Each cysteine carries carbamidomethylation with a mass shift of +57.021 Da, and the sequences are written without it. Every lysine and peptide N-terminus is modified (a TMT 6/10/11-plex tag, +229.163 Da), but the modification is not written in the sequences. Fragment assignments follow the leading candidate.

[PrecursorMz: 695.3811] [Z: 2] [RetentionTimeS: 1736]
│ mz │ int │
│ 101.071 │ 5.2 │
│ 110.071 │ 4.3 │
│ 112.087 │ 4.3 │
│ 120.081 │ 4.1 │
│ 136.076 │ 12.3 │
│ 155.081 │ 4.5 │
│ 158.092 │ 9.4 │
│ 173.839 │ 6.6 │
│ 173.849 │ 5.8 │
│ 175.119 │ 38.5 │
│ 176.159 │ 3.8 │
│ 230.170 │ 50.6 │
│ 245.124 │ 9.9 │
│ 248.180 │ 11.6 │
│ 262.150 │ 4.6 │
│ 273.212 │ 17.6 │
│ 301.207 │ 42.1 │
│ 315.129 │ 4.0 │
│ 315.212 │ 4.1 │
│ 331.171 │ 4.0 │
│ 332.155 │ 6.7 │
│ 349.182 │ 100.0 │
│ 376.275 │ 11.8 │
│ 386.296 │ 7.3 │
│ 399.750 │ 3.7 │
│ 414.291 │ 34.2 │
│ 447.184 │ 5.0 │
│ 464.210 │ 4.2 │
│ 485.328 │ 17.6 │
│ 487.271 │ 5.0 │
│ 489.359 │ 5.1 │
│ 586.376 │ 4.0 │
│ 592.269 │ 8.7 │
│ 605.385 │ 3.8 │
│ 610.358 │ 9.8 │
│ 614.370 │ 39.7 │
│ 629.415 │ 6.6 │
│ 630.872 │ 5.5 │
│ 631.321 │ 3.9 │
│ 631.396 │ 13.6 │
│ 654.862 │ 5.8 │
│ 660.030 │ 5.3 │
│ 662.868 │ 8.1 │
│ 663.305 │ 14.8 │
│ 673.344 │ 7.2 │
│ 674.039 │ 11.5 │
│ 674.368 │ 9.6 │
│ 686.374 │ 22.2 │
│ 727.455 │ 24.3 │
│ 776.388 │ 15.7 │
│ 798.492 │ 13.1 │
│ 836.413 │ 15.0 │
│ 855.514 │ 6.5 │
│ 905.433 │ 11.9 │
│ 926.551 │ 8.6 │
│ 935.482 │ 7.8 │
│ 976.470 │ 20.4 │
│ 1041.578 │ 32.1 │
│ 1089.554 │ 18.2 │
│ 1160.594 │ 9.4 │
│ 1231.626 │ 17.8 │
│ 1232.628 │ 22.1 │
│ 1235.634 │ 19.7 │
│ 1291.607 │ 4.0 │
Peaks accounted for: 175.119 [y1]; 262.150 [y2]; 349.182 [y3]; 464.210 [y4]; 592.269 [y6]; 663.305 [y7]; 332.155 [y7^2]; 776.388 [y8]; 905.433 [y9]; 976.470 [y10]; 1089.554 [y11]; 301.207 [b1]; 414.291 [b2]; 485.328 [b3]; 614.370 [b4]; 727.455 [b5]; 798.492 [b6]; 855.514 [b7]; 926.551 [b8]; 1041.578 [b9]; 158.092 [y1-17]; 245.124 [y2-17]; 331.171 [y3-18]; 447.184 [y4-17]; 273.212 [a1]; 386.296 [a2]; 586.376 [a4]; 686.374 [parent-18^2]; 315.129 [int AGAD]; 112.087 [immonium R-17]; 230.170 [tag ion]
Assignment: ALAEIAGADSSR
Est. probability: 99%
Molecular formula: C55[13C]4H101N16[15N]O21; Precursor error: +1.0 ppm; Bonds covered: 11 of 11; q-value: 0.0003; Species: Oceanidesulfovibrio marinus; Precursor neutral mass: 1388.748 Da; Order not shown by the fragments: none

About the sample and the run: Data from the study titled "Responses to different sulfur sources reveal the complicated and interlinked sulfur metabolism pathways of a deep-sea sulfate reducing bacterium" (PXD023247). Sample origin: Oceanidesulfovibrio marinus. Conditions of this sample: run type: fraction series; strain: CS1; material: cells. The proteins had been digested by trypsin. Setup: Q Exactive Plus, HCD.